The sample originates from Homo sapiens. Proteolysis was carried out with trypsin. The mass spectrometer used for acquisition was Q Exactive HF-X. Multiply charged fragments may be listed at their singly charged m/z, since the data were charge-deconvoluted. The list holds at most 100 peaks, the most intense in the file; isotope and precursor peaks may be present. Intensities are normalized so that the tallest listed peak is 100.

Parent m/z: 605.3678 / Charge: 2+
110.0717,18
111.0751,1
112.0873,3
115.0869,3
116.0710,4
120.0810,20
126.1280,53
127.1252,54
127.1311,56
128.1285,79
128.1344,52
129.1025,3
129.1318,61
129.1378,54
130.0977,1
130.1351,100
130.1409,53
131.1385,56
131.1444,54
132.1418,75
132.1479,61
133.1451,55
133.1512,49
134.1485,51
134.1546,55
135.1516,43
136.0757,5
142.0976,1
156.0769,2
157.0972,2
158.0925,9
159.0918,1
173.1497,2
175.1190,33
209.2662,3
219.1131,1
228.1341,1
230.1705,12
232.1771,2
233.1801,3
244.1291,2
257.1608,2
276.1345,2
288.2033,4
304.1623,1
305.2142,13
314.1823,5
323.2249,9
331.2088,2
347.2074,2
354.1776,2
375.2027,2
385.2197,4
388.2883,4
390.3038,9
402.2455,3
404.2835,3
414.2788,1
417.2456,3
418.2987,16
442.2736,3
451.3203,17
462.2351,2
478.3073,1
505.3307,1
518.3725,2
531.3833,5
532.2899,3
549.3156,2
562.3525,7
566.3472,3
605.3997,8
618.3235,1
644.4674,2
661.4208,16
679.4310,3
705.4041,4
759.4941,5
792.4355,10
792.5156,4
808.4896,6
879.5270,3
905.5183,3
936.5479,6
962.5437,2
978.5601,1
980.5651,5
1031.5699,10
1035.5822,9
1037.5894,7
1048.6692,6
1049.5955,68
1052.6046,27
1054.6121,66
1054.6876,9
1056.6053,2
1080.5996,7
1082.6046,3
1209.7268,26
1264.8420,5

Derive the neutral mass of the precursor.
The value is 1208.721 Da, the product of (m/z − 1.00728) and 2.

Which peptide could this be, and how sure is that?
(+304.21)-LSGVFAGVR (high, 99%)

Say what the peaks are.
m/z 112.09: Imm-R-17
m/z 120.08: Imm-F
m/z 126.13: reporter ion
m/z 127.13: reporter ion
m/z 127.13: reporter ion
m/z 128.13: reporter ion
m/z 128.13: reporter ion
m/z 129.13: reporter ion
m/z 129.14: reporter ion
m/z 130.14: reporter ion
m/z 130.14: reporter ion
m/z 131.14: reporter ion
m/z 131.14: reporter ion
m/z 132.14: reporter ion
m/z 132.15: reporter ion
m/z 133.15: reporter ion
m/z 133.15: reporter ion
m/z 134.15: reporter ion
m/z 134.15: reporter ion
m/z 135.15: reporter ion
m/z 158.09: y1-17
m/z 175.12: y1
m/z 228.13: internal AGV
m/z 244.13: internal SGV
m/z 257.16: y2-17
m/z 276.13: internal FAG
m/z 305.21: whole tag
m/z 314.18: y3-17
m/z 331.21: y3
m/z 375.20: internal GVFA
m/z 385.22: y4-17
m/z 390.30: a1
m/z 402.25: y4
m/z 418.30: b1
m/z 505.33: b2
m/z 532.29: y5-17
m/z 549.32: y5
m/z 562.35: b3
m/z 661.42: b4
m/z 705.40: y7
m/z 792.44: y8
m/z 808.49: b5
m/z 879.53: b6
m/z 936.55: b7
m/z 1209.73: precursor

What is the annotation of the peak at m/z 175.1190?
m/z 175.1190, ion y1, the last residue (R), charge 1+.

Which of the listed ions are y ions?
y1, y3, y4, y5, y7 and y8.